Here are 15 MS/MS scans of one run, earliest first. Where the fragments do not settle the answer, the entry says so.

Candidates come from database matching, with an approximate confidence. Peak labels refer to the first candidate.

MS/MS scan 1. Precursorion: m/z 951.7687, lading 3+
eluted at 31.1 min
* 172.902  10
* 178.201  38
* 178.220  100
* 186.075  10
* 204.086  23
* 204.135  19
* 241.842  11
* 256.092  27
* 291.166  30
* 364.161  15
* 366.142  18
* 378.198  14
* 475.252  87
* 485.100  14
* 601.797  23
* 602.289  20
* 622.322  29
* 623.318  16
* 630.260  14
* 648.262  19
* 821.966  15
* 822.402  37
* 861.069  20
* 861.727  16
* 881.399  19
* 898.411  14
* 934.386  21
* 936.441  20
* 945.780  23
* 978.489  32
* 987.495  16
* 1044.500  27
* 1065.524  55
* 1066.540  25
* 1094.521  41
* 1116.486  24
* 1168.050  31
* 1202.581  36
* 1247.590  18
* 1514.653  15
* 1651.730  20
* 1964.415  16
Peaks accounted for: 204.135 y2 | 256.092 b3-H2O | 291.166 y3 | 378.198 y4 | 475.252 y5 | 601.797 y12^2+ | 622.322 y6 | 648.262 b7-H2O | 822.402 y8 | 936.441 y18^2+ | 945.780 precursor-H2O^3+ | 978.489 y10 | 1065.524 y11 | 1094.521 y21^2+ | 1116.486 b22^2+ | 1168.050 y22^2+ | 1202.581 y12 | 1514.653 b15 | 1651.730 b16
Candidates, best first: {"GSESGTFTNTKETSSHHSGVAEFPSSGK": "good"}
Formula: C119H181N35O47 | Error: -0.2 ppm | Precursor neutral mass: 2852.284 Da | Specificity: one end was not made by the enzyme

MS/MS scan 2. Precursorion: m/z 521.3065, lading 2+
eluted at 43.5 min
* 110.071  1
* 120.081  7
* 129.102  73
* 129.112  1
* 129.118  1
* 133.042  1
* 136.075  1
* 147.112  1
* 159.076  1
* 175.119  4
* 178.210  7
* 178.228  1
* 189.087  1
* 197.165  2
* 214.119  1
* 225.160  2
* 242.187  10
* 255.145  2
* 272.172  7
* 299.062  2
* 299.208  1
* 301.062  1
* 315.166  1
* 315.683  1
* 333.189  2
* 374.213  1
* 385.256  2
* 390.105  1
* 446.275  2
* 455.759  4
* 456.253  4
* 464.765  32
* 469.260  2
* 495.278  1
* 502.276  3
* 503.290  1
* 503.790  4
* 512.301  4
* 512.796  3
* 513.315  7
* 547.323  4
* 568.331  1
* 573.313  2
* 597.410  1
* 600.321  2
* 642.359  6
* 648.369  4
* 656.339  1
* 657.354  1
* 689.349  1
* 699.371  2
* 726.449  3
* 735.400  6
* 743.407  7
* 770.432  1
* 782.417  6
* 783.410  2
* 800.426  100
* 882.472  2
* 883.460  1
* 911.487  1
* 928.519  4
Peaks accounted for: 129.112 Imm-R | 159.076 internal GT | 175.119 y1 | 225.160 b2-NH3 | 242.187 b2 | 255.145 y2-NH3 | 272.172 y2 | 299.208 b3 | 385.256 y3 | 455.759 y8-H2O^2+ | 456.253 y8-NH3^2+ | 464.765 y8^2+ | 512.301 precursor-H2O^2+ | 512.796 precursor-NH3^2+ | 513.315 y4 | 642.359 y5 | 657.354 b6 | 743.407 y6 | 782.417 y7-H2O | 800.426 y7 | 911.487 y8-NH3 | 928.519 y8
Candidates, best first: {"LKGTEQLPR": "firm"}
Formula: C45H80N14O14 | Error: +0.6 ppm | Precursor neutral mass: 1040.598 Da | Specificity: one end was not made by the enzyme

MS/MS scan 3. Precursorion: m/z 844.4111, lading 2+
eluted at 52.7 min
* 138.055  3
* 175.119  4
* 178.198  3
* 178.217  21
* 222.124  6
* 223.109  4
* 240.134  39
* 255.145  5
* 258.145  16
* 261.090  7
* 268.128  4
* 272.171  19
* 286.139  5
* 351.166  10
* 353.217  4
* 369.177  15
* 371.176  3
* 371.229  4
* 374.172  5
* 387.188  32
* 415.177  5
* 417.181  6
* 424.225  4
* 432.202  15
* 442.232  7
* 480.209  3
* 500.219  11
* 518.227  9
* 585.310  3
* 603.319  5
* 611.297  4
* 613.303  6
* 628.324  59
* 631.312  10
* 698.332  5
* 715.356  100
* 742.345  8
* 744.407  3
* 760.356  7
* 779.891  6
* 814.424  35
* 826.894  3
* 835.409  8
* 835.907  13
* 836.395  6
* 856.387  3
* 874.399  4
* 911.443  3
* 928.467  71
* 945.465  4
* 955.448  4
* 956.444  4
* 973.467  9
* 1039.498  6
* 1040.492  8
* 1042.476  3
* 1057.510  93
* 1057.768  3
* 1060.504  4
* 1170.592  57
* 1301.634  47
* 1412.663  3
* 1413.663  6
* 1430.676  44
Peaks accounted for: 175.119 y1 | 240.134 b2-H2O | 255.145 y2-NH3 | 258.145 b2 | 261.090 internal EM | 272.171 y2 | 369.177 b3-H2O | 374.172 internal EML | 387.188 b3 | 415.177 y3-NH3 | 432.202 y3 | 500.219 b4-H2O | 518.227 b4 | 603.319 a5 | 611.297 y5-NH3 | 613.303 b5-H2O | 628.324 y5 | 631.312 b5 | 698.332 y6-NH3 | 715.356 y6 | 742.345 b6-H2O | 760.356 b6 | 779.891 y13^2+ | 814.424 y7 | 835.409 precursor-H2O^2+ | 835.907 precursor-H2O^2+ M+1 | 856.387 b7-H2O | 874.399 b7 | 911.443 y8-NH3 | 928.467 y8 | 945.465 a8 | 955.448 b8-H2O | 956.444 b8-NH3 | 973.467 b8 | 1039.498 y9-H2O | 1040.492 y9-NH3 | 1057.510 y9 | 1060.504 b9 | 1170.592 y10 | 1301.634 y11 | 1412.663 y12-H2O | 1413.663 y12-NH3 | 1430.676 y12
Candidates, best first: {"EKEMLENVSPVC[+57.0215]PR": "firm"}
Formula: C70H118N20O24S2 | Error: +0.4 ppm | Source protein: Apolipoprotein B-100 (APOB, F7CEU1) | Organism: Macaca mulatta | Precursor neutral mass: 1686.808 Da | Specificity: one end was not made by the enzyme

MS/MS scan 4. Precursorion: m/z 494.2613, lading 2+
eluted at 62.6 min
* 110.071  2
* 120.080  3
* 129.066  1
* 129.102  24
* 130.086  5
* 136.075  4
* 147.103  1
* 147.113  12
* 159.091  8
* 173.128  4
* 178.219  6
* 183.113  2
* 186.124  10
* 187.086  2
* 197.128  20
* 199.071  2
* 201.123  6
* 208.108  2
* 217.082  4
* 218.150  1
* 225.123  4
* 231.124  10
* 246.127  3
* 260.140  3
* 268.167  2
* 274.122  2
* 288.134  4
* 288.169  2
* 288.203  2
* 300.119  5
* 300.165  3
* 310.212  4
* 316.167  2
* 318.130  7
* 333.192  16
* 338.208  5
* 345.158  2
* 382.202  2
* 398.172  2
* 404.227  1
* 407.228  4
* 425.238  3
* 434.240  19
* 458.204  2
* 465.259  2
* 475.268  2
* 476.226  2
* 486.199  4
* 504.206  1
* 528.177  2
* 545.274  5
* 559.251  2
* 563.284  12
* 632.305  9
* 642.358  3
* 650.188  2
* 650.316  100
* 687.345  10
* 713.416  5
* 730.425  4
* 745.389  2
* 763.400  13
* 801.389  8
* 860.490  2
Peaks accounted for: 129.102 y1-H2O | 130.086 y1-NH3 | 147.113 y1 | 159.091 Imm-W | 173.128 internal IS-CO | 183.113 internal IS-H2O | 197.128 a2 | 199.071 internal SE-H2O | 201.123 internal IS | 217.082 internal SE | 225.123 b2 | 260.140 internal TW-CO | 288.134 internal TW | 300.119 internal SET-H2O | 310.212 a3 | 316.167 y2-NH3 | 318.130 internal SET | 333.192 y2 | 338.208 b3 | 382.202 y6^2+ | 407.228 b4-H2O | 425.238 b4 | 434.240 y3 | 504.206 internal SETW | 545.274 y4-H2O | 563.284 y4 | 632.305 y5-H2O | 650.316 y5 | 745.389 y6-H2O | 763.400 y6
Candidates, best first: {"[-18.0106]-ELISETWK": "fair"}
Precursor neutral mass: 986.508 Da

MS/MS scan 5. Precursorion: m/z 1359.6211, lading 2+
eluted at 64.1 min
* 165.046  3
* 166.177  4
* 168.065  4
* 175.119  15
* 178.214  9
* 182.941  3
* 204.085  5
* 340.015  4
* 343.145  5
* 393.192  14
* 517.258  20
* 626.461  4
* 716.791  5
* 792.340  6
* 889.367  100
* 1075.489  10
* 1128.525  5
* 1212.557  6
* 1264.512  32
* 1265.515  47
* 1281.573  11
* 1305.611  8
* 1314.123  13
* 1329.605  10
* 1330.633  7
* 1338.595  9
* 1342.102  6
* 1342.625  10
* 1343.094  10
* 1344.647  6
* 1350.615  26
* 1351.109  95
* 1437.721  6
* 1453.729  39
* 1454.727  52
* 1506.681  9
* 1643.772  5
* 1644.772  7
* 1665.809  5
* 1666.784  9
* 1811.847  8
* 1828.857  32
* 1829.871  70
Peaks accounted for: 175.119 y1 | 343.145 b3-H2O | 393.192 y3 | 517.258 b4 | 889.367 b7 | 1075.489 y9 | 1212.557 y10 | 1264.512 b10 | 1265.515 b10 M+1 | 1350.615 precursor-NH3^2+ | 1351.109 precursor-NH3^2+ M+1 | 1453.729 y12 | 1454.727 y12 M+1 | 1665.809 y14 | 1811.847 y15-NH3 | 1828.857 y15 | 1829.871 y15 M+1
Candidates, best first: {"C[+57.0215]SLRPC[+57.0215]DYPDIKHGGLYYESMR picked at isotope +1": "good"}
Formula: C117H177N33O36S3 | Precursor neutral mass: 2717.228 Da (M+1 peak)

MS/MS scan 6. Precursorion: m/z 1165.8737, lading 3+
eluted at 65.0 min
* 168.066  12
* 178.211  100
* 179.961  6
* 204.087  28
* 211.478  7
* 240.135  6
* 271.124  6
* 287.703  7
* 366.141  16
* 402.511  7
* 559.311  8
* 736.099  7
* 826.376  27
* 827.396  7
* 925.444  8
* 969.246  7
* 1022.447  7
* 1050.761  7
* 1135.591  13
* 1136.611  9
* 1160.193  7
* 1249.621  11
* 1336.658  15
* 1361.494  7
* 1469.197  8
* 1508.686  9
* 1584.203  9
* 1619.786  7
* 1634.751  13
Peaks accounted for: 559.311 b5 | 826.376 y6 | 925.444 y7 | 1022.447 b20^2+ | 1135.591 y9 | 1249.621 y11 | 1336.658 y12 | 1508.686 y14
Candidates, best first: {"VKTTELC[+57.0215]AGHLAGGTDSC[+57.0215]QGDSGGPLVC[+57.0215]FEKDK picked at isotope +1": "good"}
Formula: C144H232N42O53S3 | Source protein: Plasminogen (PLG, P12545) | Organism: Macaca mulatta | Precursor neutral mass: 3494.599 Da (M+1 peak)

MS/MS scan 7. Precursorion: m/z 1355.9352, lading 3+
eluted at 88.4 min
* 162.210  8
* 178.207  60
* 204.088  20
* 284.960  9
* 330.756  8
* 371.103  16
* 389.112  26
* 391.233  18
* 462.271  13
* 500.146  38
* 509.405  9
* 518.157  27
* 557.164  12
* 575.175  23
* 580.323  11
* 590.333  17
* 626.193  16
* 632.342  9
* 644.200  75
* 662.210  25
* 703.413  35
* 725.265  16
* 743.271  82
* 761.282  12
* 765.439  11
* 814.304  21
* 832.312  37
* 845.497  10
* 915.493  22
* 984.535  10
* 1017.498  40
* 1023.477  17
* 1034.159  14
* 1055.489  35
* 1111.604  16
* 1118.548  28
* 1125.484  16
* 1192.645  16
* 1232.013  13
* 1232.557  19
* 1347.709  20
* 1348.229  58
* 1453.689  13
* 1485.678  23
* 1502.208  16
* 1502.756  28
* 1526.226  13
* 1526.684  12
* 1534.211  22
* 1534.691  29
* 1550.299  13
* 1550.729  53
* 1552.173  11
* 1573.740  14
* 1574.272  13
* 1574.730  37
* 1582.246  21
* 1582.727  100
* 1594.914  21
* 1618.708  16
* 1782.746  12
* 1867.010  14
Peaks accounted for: none
Candidates, best first: no reliable match
Precursor neutral mass: 4064.784 Da

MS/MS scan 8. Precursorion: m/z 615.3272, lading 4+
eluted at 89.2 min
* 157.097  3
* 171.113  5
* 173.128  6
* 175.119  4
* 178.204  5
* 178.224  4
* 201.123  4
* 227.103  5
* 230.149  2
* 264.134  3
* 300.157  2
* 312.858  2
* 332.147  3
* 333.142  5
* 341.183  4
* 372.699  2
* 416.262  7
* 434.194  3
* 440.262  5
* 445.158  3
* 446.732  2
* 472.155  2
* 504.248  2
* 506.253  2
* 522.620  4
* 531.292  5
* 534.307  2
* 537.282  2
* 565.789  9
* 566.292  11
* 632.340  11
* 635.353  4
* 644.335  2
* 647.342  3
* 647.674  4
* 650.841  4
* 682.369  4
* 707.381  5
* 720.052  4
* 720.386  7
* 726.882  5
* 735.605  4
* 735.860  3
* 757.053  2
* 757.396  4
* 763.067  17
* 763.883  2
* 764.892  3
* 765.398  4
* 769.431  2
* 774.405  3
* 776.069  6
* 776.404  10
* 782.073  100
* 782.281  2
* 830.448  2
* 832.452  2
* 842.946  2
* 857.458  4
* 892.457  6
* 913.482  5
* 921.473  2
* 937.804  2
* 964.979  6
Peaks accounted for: 171.113 b2 | 175.119 y1 | 227.103 internal EP | 300.157 b3 | 416.262 y3 | 446.732 y7^2+ | 522.620 b13^3+ | 531.292 y4 | 632.340 y5 | 720.052 y17^3+ | 720.386 y17^3+ M+1 | 763.067 y18^3+ | 764.892 y12-H2O^2+ | 765.398 y12-NH3^2+ | 782.073 y19^3+ | 830.448 y13^2+ | 892.457 y7 | 913.482 b15^2+
Candidates, best first: {"IGENVRELQQRLEPYTDQLR picked at isotope +1": "good"}
Formula: C105H173N33O35 | Precursor neutral mass: 2457.280 Da (M+1 peak)

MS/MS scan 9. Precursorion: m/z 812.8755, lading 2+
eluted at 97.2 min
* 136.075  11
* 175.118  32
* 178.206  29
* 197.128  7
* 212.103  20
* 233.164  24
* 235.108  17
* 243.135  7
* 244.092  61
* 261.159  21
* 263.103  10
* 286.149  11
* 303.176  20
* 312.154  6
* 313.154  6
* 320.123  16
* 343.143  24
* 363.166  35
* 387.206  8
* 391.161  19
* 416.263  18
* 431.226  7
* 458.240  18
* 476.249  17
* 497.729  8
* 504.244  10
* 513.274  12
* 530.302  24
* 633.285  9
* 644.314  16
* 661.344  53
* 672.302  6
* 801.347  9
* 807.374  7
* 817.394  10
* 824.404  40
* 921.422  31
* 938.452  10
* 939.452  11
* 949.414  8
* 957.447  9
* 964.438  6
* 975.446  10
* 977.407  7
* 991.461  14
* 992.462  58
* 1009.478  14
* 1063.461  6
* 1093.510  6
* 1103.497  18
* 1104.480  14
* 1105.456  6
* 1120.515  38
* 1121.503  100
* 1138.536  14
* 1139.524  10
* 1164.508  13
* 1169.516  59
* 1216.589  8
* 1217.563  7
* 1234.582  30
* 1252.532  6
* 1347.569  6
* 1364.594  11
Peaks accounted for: 136.075 Imm-Y | 175.118 y1 | 233.164 internal FL-CO | 235.108 internal DF-CO | 243.135 internal LE | 244.092 b3 | 261.159 internal FL | 263.103 internal DF | 286.149 y2-NH3 | 303.176 y2 | 320.123 internal GDF | 363.166 a4 | 391.161 b4 | 416.263 y3 | 476.249 a5 | 504.244 b5 | 513.274 y4-NH3 | 530.302 y4 | 633.285 b6 | 644.314 y5-NH3 | 661.344 y5 | 801.347 b8 | 807.374 y6-NH3 | 824.404 y6 | 921.422 y7 | 992.462 y8 | 1103.497 y9-H2O | 1104.480 y9-NH3 | 1121.503 y9 | 1216.589 y10-H2O | 1217.563 y10-NH3 | 1234.582 y10
Candidates, best first: {"AGDFLEAN[-17.0265]YMNLQR": "fair"}
Precursor neutral mass: 1623.736 Da

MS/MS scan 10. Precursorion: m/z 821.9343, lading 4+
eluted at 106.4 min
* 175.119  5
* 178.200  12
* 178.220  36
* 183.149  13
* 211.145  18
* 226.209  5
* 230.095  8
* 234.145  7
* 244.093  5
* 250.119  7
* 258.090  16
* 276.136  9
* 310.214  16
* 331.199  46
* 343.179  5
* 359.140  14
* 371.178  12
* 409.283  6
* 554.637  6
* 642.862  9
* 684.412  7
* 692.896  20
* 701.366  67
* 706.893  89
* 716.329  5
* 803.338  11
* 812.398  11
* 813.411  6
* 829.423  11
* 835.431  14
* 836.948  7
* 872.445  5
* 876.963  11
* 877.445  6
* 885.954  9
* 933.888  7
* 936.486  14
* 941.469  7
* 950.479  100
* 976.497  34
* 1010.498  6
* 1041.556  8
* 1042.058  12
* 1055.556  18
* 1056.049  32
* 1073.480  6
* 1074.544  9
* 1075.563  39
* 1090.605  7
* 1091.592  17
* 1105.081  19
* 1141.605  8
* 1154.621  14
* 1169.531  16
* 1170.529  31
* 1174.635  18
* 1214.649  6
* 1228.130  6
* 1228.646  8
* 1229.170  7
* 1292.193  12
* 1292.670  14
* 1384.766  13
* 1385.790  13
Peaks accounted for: 183.149 internal PL-CO | 211.145 internal PL | 230.095 internal PC[+57.0215]-CO | 234.145 y2 | 258.090 internal PC[+57.0215] | 276.136 internal QF | 310.214 internal PLV | 331.199 y3 | 359.140 internal PC[+57.0215]T | 371.178 internal PC[+57.0215]I | 409.283 internal PLVV | 642.862 b12^2+ | 684.412 internal PLVVFQ | 692.896 y12^2+ | 701.366 y6 | 706.893 b13^2+ | 812.398 y7-NH3 | 829.423 y7 | 835.431 b15^2+ | 876.963 b16-H2O^2+ | 877.445 b16-NH3^2+ | 885.954 b16^2+ | 936.486 y16^2+ | 941.469 b17-H2O^2+ | 950.479 b17^2+ | 976.497 y8 | 1055.556 b19^2+ | 1056.049 b19^2+ M+1 | 1075.563 y9 | 1105.081 b20^2+ | 1154.621 b21^2+ | 1174.635 y10 | 1228.130 b22^2+ | 1292.193 b23^2+ | 1384.766 y12
Candidates, best first: {"VRSVLRPSQFGGQPC[+57.0215]TEPLVVFQPC[+57.0215]IPSK picked at isotope +1": "good"}
Formula: C146H235N41O41S2 | Precursor neutral mass: 3283.708 Da (M+1 peak)

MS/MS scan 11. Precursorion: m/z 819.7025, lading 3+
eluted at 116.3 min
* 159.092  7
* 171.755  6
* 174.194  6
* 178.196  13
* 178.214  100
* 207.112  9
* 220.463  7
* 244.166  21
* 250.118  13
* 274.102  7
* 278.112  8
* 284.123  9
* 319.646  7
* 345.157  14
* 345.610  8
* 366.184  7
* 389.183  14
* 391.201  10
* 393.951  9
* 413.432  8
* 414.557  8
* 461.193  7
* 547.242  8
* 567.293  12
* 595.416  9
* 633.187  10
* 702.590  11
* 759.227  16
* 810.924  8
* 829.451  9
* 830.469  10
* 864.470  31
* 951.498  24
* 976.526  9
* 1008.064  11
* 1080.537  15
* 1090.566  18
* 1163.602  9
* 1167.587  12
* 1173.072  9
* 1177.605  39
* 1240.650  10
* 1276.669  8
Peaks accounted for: 250.118 a2 | 278.112 b2 | 391.201 b3 | 567.293 y4 | 864.470 y7 | 951.498 y8 | 1080.537 y9 | 1167.587 y10
Candidates, best first: {"NYLSM[+15.9949]VGSC[+57.0215]C[+57.0215]TSESPTVC[+57.0215]FLK picked at isotope +1": "good"}
Formula: C102H162N26O36S4 | Source protein: Vitamin D-binding protein (GC, F6WR51) | Organism: Macaca mulatta | Precursor neutral mass: 2456.086 Da (M+1 peak)

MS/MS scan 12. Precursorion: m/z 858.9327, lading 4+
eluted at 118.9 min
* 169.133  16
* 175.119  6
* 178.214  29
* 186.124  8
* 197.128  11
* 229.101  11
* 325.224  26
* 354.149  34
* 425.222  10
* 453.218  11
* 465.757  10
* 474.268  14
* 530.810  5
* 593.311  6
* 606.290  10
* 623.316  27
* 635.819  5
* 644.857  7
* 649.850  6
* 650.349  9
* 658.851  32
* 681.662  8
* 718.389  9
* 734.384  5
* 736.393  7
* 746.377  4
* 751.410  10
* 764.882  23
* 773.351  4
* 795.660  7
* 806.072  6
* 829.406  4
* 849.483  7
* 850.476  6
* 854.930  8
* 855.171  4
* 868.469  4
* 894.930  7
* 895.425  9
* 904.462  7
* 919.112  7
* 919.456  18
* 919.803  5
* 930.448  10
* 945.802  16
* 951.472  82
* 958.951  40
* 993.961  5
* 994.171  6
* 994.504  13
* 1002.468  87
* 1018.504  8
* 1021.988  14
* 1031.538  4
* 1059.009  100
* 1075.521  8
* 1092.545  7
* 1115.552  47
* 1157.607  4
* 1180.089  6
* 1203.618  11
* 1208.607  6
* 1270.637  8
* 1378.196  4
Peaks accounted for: 169.133 internal PV-CO | 175.119 y1 | 186.124 internal GK | 197.128 internal PV | 229.101 a2 | 325.224 internal PVK | 354.149 b3 | 425.222 a4 | 453.218 b4 | 593.311 b11-H2O^2+ | 623.316 internal PPENGK | 649.850 b12-H2O^2+ | 650.349 b12-NH3^2+ | 658.851 b12^2+ | 764.882 y12^2+ | 829.406 y13^2+ | 868.469 y7 | 894.930 y14^2+ | 895.425 y14^2+ M+1 | 904.462 b8 | 919.112 y24^3+ | 930.448 y15^2+ | 951.472 y25^3+ | 958.951 y16^2+ | 993.961 y17-NH3^2+ | 994.171 y26^3+ | 994.504 y26^3+ M+1 | 1002.468 y17^2+ | 1018.504 b9 | 1031.538 y8 | 1075.521 b10 | 1115.552 y19^2+ | 1203.618 b11 | 1378.196 y24^2+
Candidates, best first: {"C[+39.9949]LPVKPPENGKIISGAMEPDREYYFGQVVR": "fair"}
Precursor neutral mass: 3431.702 Da

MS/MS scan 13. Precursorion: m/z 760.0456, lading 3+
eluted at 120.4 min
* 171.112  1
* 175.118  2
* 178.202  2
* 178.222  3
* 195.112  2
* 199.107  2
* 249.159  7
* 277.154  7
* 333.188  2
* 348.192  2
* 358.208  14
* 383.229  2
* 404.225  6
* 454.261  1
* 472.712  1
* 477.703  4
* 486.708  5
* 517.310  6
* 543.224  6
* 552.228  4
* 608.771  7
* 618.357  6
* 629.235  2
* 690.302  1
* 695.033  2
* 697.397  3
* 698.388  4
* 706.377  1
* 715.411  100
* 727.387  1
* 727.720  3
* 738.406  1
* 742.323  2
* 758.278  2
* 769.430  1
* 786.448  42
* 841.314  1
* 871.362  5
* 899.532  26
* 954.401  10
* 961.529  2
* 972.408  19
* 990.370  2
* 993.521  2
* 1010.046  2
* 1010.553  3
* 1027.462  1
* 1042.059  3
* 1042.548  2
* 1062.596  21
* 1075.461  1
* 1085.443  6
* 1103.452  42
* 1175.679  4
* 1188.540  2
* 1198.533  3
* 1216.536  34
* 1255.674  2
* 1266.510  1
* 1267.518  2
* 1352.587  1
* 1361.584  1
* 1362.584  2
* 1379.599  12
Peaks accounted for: 171.112 internal PT-CO | 175.118 y1 | 199.107 internal PT | 249.159 internal IY-CO | 277.154 internal IY | 333.188 y3 | 348.192 internal YLA | 358.208 y7^2+ | 383.229 internal LAPT | 404.225 y4 | 517.310 y5 | 618.357 y6 | 629.235 internal PQGC[+57.0215]GE | 697.397 y7-H2O | 698.388 y7-NH3 | 715.411 y7 | 742.323 b7 | 786.448 y8 | 871.362 b8 | 899.532 y9 | 954.401 b9-H2O | 972.408 b9 | 1062.596 y10 | 1075.461 a10 | 1085.443 b10-H2O | 1103.452 b10 | 1175.679 y11 | 1188.540 a11 | 1198.533 b11-H2O | 1216.536 b11 | 1361.584 b12-H2O | 1362.584 b12-NH3 | 1379.599 b12
Candidates, best first: {"LPQGC[+57.0215]GEQ[+0.9840]TMIYLAPTLAASR": "fair", "LPQ[+0.9840]GC[+57.0215]GEQTMIYLAPTLAASR": "speculative"}
Positional isomers that this scan does not fully resolve.
Precursor neutral mass: 2277.115 Da

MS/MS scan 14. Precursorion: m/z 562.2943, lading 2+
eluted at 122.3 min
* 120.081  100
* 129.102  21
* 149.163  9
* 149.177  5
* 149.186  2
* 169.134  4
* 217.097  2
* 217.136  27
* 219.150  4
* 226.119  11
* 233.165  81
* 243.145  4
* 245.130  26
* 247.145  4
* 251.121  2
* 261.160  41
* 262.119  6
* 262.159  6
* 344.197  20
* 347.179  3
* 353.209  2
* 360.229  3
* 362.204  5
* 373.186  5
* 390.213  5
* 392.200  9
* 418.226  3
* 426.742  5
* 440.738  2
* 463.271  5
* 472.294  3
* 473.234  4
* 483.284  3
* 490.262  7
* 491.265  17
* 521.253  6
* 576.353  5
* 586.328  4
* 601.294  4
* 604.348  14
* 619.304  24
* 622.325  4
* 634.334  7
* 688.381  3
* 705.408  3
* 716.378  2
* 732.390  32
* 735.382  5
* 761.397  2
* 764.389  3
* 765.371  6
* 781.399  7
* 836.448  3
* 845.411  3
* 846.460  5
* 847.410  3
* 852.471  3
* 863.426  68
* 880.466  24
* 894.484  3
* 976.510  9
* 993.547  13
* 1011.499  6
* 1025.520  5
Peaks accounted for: 120.081 Imm-F | 129.102 y1-H2O | 217.136 internal LM-CO | 233.165 a2 | 245.130 internal LM | 261.160 b2 | 344.197 y3-H2O | 362.204 y3 | 392.200 b3 | 473.234 y4-NH3 | 490.262 y4 | 601.294 y5-H2O | 619.304 y5 | 732.390 y6 | 845.411 y7-H2O | 863.426 y7 | 976.510 y8
Candidates, best first: {"FLMIEQNTK": "firm"}
Formula: C50H82N12O15S | Error: -0.3 ppm | Precursor neutral mass: 1122.574 Da | Specificity: one end was not made by the enzyme

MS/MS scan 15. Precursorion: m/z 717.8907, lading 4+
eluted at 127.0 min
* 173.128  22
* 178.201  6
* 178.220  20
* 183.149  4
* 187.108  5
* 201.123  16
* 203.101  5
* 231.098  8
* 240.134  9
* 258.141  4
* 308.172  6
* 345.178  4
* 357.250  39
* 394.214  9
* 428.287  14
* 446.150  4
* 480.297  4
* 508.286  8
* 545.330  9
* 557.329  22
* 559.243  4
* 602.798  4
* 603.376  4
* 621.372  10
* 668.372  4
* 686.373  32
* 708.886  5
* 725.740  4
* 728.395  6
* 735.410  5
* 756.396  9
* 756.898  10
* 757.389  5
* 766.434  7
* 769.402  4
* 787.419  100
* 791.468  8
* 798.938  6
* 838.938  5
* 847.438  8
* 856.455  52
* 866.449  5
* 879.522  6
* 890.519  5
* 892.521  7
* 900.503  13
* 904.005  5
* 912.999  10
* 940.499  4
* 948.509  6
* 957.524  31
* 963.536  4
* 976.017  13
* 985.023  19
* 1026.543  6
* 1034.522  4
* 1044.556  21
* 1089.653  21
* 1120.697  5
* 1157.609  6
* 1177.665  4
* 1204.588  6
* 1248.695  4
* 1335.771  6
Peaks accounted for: 173.128 a2 | 201.123 b2 | 203.101 internal TE-CO | 231.098 internal TE | 308.172 internal LGH | 357.250 y3 | 394.214 y7^2+ | 428.287 y4 | 508.286 b5 | 557.329 y5 | 621.372 b6 | 686.373 y6 | 728.395 b22^3+ | 769.402 y7-H2O | 787.419 y7 | 798.938 b16^2+ | 856.455 b17^2+ | 892.521 b9 | 900.503 y8 | 912.999 b18^2+ | 940.499 y9-NH3 | 957.524 y9 | 976.017 b20-H2O^2+ | 985.023 b20^2+ | 1026.543 y10-H2O | 1044.556 y10 | 1335.771 b13-H2O
Candidates, best first: {"TVLGHLGITKVFSN[+0.9840]GADLSGITEEAPLK": "good"}
Formula: C128H210N32O42 | Error: +2.0 ppm | Precursor neutral mass: 2867.534 Da

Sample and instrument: The sample derives from Macaca mulatta. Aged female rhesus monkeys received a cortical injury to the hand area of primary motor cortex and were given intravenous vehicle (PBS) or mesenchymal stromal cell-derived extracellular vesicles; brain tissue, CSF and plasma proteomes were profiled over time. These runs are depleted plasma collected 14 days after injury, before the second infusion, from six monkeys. Recorded for this sample: material: depleted plasma; health: cortical injury of primary motor cortex; time: 14 days after injury (before second infusion). The digestion used trypsin. Acquisition: HCD on Orbitrap Fusion Lumos.